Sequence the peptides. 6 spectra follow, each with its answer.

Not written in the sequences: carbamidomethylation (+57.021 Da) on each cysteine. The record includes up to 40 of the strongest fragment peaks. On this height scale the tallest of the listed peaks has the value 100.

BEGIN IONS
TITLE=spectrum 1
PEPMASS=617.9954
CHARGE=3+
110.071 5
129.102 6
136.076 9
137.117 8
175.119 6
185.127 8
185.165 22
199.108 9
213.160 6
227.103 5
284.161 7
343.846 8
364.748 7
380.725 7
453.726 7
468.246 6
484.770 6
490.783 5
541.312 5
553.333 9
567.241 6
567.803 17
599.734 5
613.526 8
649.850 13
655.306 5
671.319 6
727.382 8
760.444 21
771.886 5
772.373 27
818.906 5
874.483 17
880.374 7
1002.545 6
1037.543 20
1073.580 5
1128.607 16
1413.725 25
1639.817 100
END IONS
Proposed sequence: VIPEDGPAAQNPENVK[+8.0142]R[+10.0083]
Certainty: 99%
Not ruled out: nothing close
Formula: C66[13C]12H128N18[15N]6O27; Precursor mass error: +2.1 ppm; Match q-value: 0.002; Neutral mass: 1850.964 Da
Peak labels: 185.127 [y1] | 185.165 [a2] | 199.108 [PE-CO internal] | 213.160 [b2] | 227.103 [PE internal] | 380.725 [y6^2+] | 567.241 [PEDGPA internal] | 649.850 [y12^2+] | 760.444 [y6] | 771.886 [y14^2+] | 874.483 [y7] | 1002.545 [y8] | 1073.580 [y9] | 1413.725 [y13] | 1639.817 [y15]

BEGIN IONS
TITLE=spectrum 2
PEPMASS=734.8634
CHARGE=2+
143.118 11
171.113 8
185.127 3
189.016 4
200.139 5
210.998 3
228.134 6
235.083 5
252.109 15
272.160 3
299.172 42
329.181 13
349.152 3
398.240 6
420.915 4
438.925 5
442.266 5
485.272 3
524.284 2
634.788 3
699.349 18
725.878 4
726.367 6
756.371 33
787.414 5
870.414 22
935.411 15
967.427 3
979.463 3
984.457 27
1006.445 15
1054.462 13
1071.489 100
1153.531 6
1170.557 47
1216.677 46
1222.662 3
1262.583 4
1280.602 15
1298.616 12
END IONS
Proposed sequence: GIQVSNNGPCLGSR[+10.0083]
Certainty: 99%
Not ruled out: nothing close
Formula: C52[13C]6H99N17[15N]4O21S; Precursor mass error: -0.4 ppm; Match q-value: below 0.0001; Neutral mass: 1467.712 Da
Peak labels: 143.118 [a2] | 171.113 [b2] | 185.127 [y1] | 200.139 [QV-CO internal] | 228.134 [QV internal] | 272.160 [y2] | 299.172 [b3] | 329.181 [y3] | 398.240 [b4] | 442.266 [y4] | 485.272 [b5] | 699.349 [y6] | 756.371 [y7] | 870.414 [y8] | 967.427 [y9-NH3] | 984.457 [y9] | 1054.462 [y10-NH3] | 1071.489 [y10] | 1153.531 [y11-NH3] | 1170.557 [y11] | 1280.602 [y12-H2O] | 1298.616 [y12]

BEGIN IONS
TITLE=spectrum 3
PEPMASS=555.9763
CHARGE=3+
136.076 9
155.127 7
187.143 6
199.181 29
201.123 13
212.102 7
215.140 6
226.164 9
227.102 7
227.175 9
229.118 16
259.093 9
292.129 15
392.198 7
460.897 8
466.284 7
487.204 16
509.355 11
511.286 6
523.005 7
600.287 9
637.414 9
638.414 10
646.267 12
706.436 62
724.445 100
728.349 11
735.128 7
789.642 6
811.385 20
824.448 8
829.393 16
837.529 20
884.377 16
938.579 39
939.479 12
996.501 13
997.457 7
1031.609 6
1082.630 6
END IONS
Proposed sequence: VEEEIQTLSQVLAAK[+8.0142]
Certainty: 99%
Not ruled out: nothing close
Formula: C66[13C]6H124N16[15N]2O26; Precursor mass error: -0.3 ppm; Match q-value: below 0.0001; Neutral mass: 1664.907 Da
Peak labels: 155.127 [y1] | 187.143 [TL-CO internal] | 201.123 [a2] | 215.140 [TL internal] | 226.164 [y2] | 229.118 [b2] | 259.093 [EE internal] | 487.204 [b4] | 509.355 [y5] | 600.287 [b5] | 637.414 [y6] | 706.436 [y7-H2O] | 724.445 [y7] | 728.349 [b6] | 811.385 [b7-H2O] | 829.393 [b7] | 837.529 [y8] | 938.579 [y9]

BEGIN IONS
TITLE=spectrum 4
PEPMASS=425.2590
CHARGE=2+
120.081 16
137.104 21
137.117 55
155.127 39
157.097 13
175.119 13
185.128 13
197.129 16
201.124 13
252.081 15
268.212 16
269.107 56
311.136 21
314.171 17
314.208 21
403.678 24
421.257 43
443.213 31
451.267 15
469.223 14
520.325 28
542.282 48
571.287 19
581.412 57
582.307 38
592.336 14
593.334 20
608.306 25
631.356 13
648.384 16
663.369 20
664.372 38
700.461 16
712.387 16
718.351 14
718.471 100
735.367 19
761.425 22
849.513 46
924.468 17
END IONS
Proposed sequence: MHSLLIK[+8.0142]
Certainty: 99%
Not ruled out: nothing close
Formula: C32[13C]6H68N8[15N]2O9S; Precursor mass error: +0.1 ppm; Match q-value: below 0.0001; Neutral mass: 848.503 Da
Peak labels: 137.117 [y1-H2O] | 155.127 [y1] | 268.212 [y2] | 269.107 [b2] | 314.208 [SLL internal] | 451.267 [HSLL internal] | 469.223 [b4] | 581.412 [y5] | 582.307 [b5] | 700.461 [y6-H2O] | 718.471 [y6] | 849.513 [p]

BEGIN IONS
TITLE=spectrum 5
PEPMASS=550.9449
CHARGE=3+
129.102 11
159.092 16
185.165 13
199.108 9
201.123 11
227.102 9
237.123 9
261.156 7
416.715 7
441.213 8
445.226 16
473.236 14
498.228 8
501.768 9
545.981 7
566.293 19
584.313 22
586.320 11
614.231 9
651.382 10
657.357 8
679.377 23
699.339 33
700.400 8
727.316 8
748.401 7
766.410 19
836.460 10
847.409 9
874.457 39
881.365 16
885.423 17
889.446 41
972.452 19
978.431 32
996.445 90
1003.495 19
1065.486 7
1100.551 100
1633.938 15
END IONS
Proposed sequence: NR[+10.0083]PTSISWDGLDSGK[+8.0142]
Certainty: 90%
Not ruled out: nothing close
Formula: C57[13C]12H109N15[15N]6O25; Precursor mass error: +0.0 ppm; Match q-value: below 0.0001; Neutral mass: 1649.813 Da
Peak labels: 159.092 [Imm-W] | 566.293 [b5] | 584.313 [y6] | 651.382 [a6] | 679.377 [b6] | 699.339 [y7] | 748.401 [b7-H2O] | 766.410 [b7] | 885.423 [y8] | 972.452 [y9]

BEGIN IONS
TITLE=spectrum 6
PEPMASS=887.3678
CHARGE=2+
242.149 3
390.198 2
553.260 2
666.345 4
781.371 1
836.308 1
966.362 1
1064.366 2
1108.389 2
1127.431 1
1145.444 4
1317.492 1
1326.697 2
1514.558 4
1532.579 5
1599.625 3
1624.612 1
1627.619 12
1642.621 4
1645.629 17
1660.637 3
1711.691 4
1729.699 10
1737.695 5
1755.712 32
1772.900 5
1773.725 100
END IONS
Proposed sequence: IQNTGDYYDLYGGEK + a calcium ion in place of two protons (+37.947 Da) (site open)
Certainty: 90%
Not ruled out: nothing close
Neutral mass: 1772.721 Da
Peak labels: 242.149 [b2] | 390.198 [y4] | 553.260 [y5] | 666.345 [y6] | 781.371 [y7] | 1108.389 [b9] | 1317.492 [y11] | 1514.558 [y13-H2O] | 1532.579 [y13] | 1599.625 [a14] | 1627.619 [b14] | 1642.621 [y14-H2O] | 1660.637 [y14] | 1773.725 [p]

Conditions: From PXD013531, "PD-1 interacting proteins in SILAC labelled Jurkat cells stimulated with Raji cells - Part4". Taxonomy: Homo sapiens. Digest: trypsin. Instrument for these spectra: Orbitrap Fusion Lumos. These are deconvoluted peaks, so an ion of higher charge, the precursor included, can appear at its 1+ m/z.